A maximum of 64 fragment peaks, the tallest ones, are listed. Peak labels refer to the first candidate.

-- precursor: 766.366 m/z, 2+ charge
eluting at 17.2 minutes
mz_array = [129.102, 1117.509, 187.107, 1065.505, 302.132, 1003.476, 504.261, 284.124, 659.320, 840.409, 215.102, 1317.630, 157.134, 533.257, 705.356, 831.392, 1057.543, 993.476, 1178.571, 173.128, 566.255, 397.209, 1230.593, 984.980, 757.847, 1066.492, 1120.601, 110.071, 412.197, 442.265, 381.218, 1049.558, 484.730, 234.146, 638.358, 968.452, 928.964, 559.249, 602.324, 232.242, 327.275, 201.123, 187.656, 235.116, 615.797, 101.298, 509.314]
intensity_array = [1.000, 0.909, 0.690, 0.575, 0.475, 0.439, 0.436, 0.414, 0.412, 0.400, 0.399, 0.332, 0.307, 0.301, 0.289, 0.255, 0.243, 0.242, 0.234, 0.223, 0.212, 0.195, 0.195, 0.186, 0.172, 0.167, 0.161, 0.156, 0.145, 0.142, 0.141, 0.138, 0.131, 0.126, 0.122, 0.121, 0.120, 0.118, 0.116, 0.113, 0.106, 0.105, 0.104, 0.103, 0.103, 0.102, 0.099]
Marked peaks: y2 +SK (234.146), y3 +F (381.218), y4 +K (509.314), y5 +E (638.358), y7 +SD (840.409), y8 +Y (1003.476), y9 +N (1117.509), y10 +I (1230.593), y10^2 (615.797), y11 +S (1317.630), y11^2 (659.320), b2 +DV (215.102), b3 +S (302.132), y1-H2O (129.102), y7-NH3^2 (412.197), b3-H2O (284.124), b4-H2O (397.209), a2 (187.107), parent-NH3^2 (757.847), internal SI-CO (173.128), internal SI (201.123)
Assignment: DVSINYSDEKFSK - very strong
Mods: none
Molecular formula: C67H102N16O25
Calculated mass: 1530.7202 Da
Matched intensity: 58%
Bond coverage: 9 of 12
Source protein: Aminopeptidase (CPZ25_020155, A0A4P9CCT0)
Residues: 52-64
Protein's organism: Eubacterium maltosivorans
Neutral mass: 1530.717 Da
Order not shown by the fragments: D1-V2, S7-D8, S12-K13
Likely co-fragmented peptide: AIKELDEAHILPHGGDQVNNK (3+, m/z 766.73): b4 (442.265), y5 (602.324), y8 (831.392), y9 (968.452), y10 (1065.505), b10 (1120.601)

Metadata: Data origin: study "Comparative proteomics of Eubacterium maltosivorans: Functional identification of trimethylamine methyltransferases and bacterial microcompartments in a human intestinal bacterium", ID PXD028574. The specimen is from Eubacterium maltosivorans. Eubacterium maltosivorans, a human gut bacterium, was grown on different quaternary amines (carnitine, choline, betaine) and a further condition to identify proteins such as trimethylamine methyltransferases and bacterial microcompartment proteins involved in their degradation. Each condition was done in two biological replicates and analysed by shotgun proteomics. Digestion was done with trypsin. The mass spectrometer used was Orbitrap Exploris 480, with HCD as the fragmentation method.